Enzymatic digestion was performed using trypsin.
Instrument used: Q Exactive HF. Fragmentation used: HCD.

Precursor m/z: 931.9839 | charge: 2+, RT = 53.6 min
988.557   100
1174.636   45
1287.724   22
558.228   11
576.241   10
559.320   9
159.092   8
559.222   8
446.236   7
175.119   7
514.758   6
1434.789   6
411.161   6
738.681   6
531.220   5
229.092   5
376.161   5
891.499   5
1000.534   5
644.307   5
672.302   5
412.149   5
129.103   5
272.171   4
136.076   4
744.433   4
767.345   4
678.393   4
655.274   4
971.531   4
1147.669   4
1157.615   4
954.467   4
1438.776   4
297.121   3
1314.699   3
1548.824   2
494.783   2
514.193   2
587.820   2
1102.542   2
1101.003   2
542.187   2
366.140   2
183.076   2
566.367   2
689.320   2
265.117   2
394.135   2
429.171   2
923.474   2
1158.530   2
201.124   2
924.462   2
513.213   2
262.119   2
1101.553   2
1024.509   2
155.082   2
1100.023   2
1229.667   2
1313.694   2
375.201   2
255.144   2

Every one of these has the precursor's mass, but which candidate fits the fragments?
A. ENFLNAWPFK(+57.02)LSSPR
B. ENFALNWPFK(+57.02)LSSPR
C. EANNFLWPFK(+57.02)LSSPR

C, peptide EANNFLWPFK(+57.02)LSSPR.

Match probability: 90%
Peak identities:
  159.09 Imm-W
  175.12 y1
  183.08 b2-H2O
  201.12 internal LS
  229.09 internal NN
  255.14 y2-NH3
  262.12 internal NF
  272.17 y2
  297.12 b3-H2O
  375.20 internal NFL
  376.16 internal NNF
  411.16 b4-H2O
  412.15 b4-NH3
  429.17 b4
  446.24 y4
  494.78 y8^2
  558.23 b5-H2O
  559.22 b5-NH3
  559.32 y5
  576.24 b5
  587.82 y9^2
  644.31 b10-NH3^2
  672.30 b6-NH3
  689.32 b6
  744.43 y6
  891.50 y7
  923.47 p-NH3^2
  971.53 y8-NH3
  988.56 y8
  1157.62 y9-NH3
  1174.64 y9
  1287.72 y10
  1434.79 y11
  1548.82 y12